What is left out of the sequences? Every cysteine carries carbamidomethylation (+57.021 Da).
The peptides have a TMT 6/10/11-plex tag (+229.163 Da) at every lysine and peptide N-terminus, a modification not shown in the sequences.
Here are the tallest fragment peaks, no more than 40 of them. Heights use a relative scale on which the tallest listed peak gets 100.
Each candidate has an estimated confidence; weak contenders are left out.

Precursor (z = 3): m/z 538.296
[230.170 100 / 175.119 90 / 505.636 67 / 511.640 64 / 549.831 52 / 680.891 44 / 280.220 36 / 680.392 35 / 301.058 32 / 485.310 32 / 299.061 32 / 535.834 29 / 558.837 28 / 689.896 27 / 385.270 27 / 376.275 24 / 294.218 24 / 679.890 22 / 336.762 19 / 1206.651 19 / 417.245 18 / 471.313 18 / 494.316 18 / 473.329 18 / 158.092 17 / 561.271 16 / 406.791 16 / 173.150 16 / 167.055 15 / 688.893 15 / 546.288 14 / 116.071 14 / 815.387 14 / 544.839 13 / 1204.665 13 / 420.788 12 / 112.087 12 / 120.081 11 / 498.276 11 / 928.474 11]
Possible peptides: {"KLS[+79.9663]AEELER": 0.99}
Modifications: phosphorylation on S3
Chemical formula: C61[13C]8H120N15[15N]2O24P
Calculated monoisotopic mass: 1611.8639 Da
Organism: Homo sapiens
Assigned peaks: 112.09: Imm-R-NH3, 158.09: y1-NH3+, 175.12: y1+, 230.17: whole tag, 294.22: b1++, 385.27: b3-H3PO4++, 417.25: y3+, 420.79: b4-H3PO4++, 485.31: b5-H3PO4++, 505.64: p-H3PO4+++, 546.29: y4+, 549.83: b6-H3PO4++, 815.39: y7-H3PO4+, 928.47: y8-H3PO4+

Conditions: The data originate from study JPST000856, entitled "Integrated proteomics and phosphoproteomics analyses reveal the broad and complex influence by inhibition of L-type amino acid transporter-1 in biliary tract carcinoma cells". Biological source: Homo sapiens. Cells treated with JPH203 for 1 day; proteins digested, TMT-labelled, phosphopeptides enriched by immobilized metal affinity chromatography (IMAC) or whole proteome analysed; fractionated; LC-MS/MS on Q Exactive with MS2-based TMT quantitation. Cleavage enzyme: trypsin. Instrument for these spectra: Q Exactive.